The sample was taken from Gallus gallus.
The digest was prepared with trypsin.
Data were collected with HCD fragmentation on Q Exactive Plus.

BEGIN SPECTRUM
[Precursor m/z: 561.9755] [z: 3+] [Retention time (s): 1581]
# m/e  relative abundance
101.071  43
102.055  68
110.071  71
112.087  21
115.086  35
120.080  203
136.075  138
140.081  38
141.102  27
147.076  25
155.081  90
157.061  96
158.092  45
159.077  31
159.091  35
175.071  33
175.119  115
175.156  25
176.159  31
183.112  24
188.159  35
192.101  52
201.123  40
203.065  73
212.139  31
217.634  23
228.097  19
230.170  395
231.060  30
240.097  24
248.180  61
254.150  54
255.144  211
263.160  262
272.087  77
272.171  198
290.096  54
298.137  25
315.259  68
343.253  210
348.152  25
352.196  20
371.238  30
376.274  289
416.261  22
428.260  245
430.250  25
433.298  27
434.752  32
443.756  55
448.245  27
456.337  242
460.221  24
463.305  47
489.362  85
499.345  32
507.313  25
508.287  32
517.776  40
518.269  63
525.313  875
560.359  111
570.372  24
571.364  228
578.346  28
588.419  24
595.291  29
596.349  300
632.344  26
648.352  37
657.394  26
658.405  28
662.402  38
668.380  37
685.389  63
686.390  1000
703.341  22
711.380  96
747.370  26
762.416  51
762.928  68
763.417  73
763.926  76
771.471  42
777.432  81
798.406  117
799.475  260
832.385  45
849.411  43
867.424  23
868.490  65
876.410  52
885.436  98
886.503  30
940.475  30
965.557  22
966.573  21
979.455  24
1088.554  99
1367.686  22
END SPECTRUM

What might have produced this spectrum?
(tmt)-ILN(deam)DLSSDAPGVPR
Confidence: 99%
Also possible: -

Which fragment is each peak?
175.119 (y1) | 272.171 (y2) | 371.238 (y3) | 428.260 (y4) | 525.313 (y5) | 263.160 (y5(2+)) | 596.349 (y6) | 711.380 (y7) | 798.406 (y8) | 885.436 (y9) | 343.253 (b1) | 456.337 (b2) | 571.364 (b3) | 686.390 (b4) | 799.475 (b5) | 886.503 (b6) | 1088.554 (b8) | 158.092 (y1-17) | 255.144 (y2-17) | 508.287 (y5-17) | 867.424 (y9-18) | 668.380 (b4-18) | 868.490 (b6-18) | 315.259 (a1) | 147.076 (internal SS-28) | 155.081 (internal PG) | 157.061 (internal SS-18) | 175.071 (internal SS) | 183.112 (internal LS-18) | 201.123 (internal LS) | 203.065 (internal SD) | 231.060 (internal N(deam)D) | 254.150 (internal PGV) | 272.087 (internal SSD-18) | 290.096 (internal SSD) | 112.087 (Imm-R-17) | 230.170 (whole tag)

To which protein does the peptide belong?
cAMP response element-binding protein (CREB1, Q7SX83), residues 123 to 136.